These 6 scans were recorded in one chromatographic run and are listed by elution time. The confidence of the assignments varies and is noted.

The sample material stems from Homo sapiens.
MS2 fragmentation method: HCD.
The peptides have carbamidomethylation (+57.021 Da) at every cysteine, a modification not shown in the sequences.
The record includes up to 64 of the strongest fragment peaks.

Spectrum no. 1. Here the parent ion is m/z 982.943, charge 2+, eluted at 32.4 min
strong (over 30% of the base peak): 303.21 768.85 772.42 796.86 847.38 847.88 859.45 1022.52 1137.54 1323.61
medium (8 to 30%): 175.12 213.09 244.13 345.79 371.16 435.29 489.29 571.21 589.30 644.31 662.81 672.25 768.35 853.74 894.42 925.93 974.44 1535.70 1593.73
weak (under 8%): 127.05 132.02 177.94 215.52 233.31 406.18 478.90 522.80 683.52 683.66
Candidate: N(deam)GVTGPDGEDYSPWADRK
Confidence: 0.99
Taxon: Homo sapiens | Neutral mass: 1963.871 Da | Order not fixed by the main ion series: N1-V3, P6-D7, G8-E9, P13-W14, A15-D16, R17-K18
Peaks accounted for: {"303.21": "y2", "489.29": "y4", "772.42": "y6", "859.45": "y7", "1022.52": "y8", "1137.54": "y9", "1323.61": "y11", "1535.70": "y13", "768.35": "y13^2", "796.86": "y14^2", "847.38": "y15^2", "244.13": "a3", "974.44": "parent-NH3^2", "213.09": "internal-PD", "371.16": "internal-TGPD", "847.88": "y15^2+i"}

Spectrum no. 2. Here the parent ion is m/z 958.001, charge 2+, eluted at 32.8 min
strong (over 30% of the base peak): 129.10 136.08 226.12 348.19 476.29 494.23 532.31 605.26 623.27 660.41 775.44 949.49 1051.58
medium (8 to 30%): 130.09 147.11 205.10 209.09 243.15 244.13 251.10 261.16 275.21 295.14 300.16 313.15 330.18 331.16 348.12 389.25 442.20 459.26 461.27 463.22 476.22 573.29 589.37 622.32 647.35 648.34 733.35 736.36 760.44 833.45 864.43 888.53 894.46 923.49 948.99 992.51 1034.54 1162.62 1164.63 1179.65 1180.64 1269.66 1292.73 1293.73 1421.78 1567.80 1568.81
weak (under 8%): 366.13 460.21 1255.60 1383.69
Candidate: not identified
Neutral mass: 1913.987 Da

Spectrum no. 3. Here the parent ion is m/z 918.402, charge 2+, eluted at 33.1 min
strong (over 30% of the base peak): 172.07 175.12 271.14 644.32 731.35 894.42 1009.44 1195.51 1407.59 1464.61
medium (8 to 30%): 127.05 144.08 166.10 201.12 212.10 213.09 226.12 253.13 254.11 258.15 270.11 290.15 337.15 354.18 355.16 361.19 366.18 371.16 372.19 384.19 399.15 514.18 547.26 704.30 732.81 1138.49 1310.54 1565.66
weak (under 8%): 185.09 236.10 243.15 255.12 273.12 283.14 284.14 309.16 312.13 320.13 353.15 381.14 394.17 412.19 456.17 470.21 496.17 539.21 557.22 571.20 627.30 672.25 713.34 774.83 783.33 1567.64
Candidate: NGVTGPDGEDYSPWADR
Confidence: 0.99
Taxon: Homo sapiens | Neutral mass: 1834.789 Da | Order not fixed by the main ion series: N1-G2
Peaks accounted for: {"175.12": "y1", "290.15": "y2", "361.19": "y3", "547.26": "y4", "644.32": "y5", "731.35": "y6", "894.42": "y7", "1009.44": "y8", "1138.49": "y9", "1195.51": "y10", "1310.54": "y11", "1407.59": "y12", "704.30": "y12^2", "1464.61": "y13", "732.81": "y13^2", "1565.66": "y14", "783.33": "y14^2", "172.07": "b2", "271.14": "b3", "372.19": "b4", "273.12": "y2-NH3", "627.30": "y5-NH3", "713.34": "y6-H2O", "253.13": "b3-H2O", "254.11": "b3-NH3", "354.18": "b4-H2O", "355.16": "b4-NH3", "412.19": "b5-NH3", "144.08": "a2", "243.15": "a3", "185.09": "internal-SP", "201.12": "internal-VT", "213.09": "internal-PD", "258.15": "internal-GVT", "270.11": "internal-GPD", "284.14": "internal-PW", "371.16": "internal-TGPD", "399.15": "internal-PDGE", "470.21": "internal-PWAD", "514.18": "internal-PDGED"}

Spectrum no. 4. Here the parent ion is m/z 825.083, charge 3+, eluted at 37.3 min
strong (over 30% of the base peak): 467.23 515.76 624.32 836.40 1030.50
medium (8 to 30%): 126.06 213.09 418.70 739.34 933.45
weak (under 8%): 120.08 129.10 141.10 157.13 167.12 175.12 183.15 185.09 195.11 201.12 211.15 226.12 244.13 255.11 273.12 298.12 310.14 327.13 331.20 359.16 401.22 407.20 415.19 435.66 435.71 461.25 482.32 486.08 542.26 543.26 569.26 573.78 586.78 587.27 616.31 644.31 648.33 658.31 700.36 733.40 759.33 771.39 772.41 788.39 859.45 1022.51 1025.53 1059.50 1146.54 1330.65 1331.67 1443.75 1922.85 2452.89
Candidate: SSTGNLLDKDDLAIPPPDYGAASR
Confidence: 0.90
Taxon: Homo sapiens | Neutral mass: 2472.227 Da | Order not fixed by the main ion series: S1-D8, K9-D11, L12-A13, G20-S23
Peaks accounted for: {"175.12": "y1", "461.25": "y5", "624.32": "y6", "739.34": "y7", "836.40": "y8", "418.70": "y8^2", "933.45": "y9", "467.23": "y9^2", "1030.50": "y10", "515.76": "y10^2", "788.39": "b8", "1146.54": "b11", "573.78": "b11^2", "1330.65": "b13", "1443.75": "b14", "542.26": "b6-H2O", "859.45": "b17-NH3^2", "167.12": "internal-PP-CO", "183.15": "internal-IP-CO", "185.09": "internal-PD-CO", "195.11": "internal-PP", "211.15": "internal-IP", "213.09": "internal-PD", "244.13": "internal-DK", "255.11": "internal-TGN-H2O", "273.12": "internal-TGN", "310.14": "internal-PPD", "359.16": "internal-DKD", "407.20": "internal-PPPD", "415.19": "internal-DDLA"}

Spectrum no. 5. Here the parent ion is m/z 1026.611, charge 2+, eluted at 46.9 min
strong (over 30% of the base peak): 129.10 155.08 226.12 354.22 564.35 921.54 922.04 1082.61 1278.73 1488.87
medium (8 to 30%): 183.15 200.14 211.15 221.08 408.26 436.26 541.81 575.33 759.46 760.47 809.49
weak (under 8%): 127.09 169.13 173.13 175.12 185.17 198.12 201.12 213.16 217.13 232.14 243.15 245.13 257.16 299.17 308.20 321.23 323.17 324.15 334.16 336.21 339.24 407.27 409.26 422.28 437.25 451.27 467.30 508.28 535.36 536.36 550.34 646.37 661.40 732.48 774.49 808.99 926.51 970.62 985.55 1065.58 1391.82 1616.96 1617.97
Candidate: PIPGAKPLPVPPELAPFVGR
Confidence: 0.99
Taxon: Homo sapiens | Neutral mass: 2051.207 Da | Order not fixed by the main ion series: P1-I2, G4-A5, P9-V10, P12-E13, P16-V18
Peaks accounted for: {"175.12": "y1", "232.14": "y2", "575.33": "y5", "646.37": "y6", "759.46": "y7", "985.55": "y9", "1082.61": "y10", "541.81": "y10^2", "1278.73": "y12", "1391.82": "y13", "1488.87": "y14", "1616.96": "y15", "808.99": "y15^2", "921.54": "y18^2", "211.15": "b2", "308.20": "b3", "436.26": "b5", "564.35": "b6", "661.40": "b7", "774.49": "b8", "970.62": "b10", "1065.58": "y10-NH3", "183.15": "a2", "408.26": "a5", "127.09": "internal-PG-CO", "155.08": "internal-PG", "200.14": "internal-AK", "217.13": "internal-PF-CO", "226.12": "internal-PGA", "245.13": "internal-PF", "257.16": "internal-GAK", "324.15": "internal-PPE", "339.24": "internal-KPL", "354.22": "internal-PGAK", "407.27": "internal-PLPV", "451.27": "internal-PGAKP", "508.28": "internal-PPELA", "809.49": "y15^2+i", "922.04": "y18^2+i", "1617.97": "y15+i"}

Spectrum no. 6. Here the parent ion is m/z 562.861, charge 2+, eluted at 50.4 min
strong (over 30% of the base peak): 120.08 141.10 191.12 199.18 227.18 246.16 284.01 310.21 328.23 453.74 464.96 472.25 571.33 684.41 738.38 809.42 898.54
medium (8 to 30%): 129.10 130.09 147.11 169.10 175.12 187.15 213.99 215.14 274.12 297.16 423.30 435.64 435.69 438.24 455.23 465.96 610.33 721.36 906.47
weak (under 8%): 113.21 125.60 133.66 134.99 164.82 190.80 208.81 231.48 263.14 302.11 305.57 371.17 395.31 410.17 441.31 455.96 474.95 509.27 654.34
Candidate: LITLLVPEAR
Confidence: 0.99
Taxon: Homo sapiens | Neutral mass: 1123.707 Da | Order not fixed by the main ion series: P7-E8
Peaks accounted for: {"175.12": "y1", "246.16": "y2", "472.25": "y4", "571.33": "y5", "684.41": "y6", "898.54": "y8", "227.18": "b2", "328.23": "b3", "441.31": "b4", "455.23": "y4-NH3", "310.21": "b3-H2O", "423.30": "b4-H2O", "199.18": "a2", "187.15": "internal-IT-CO", "215.14": "internal-IT"}
Probably co-isolated: AFPAQTASGFK [z=2] - y1 147.11, y4 438.24, y5 509.27, y6 610.33, y7 738.38, y8 809.42, y9 906.47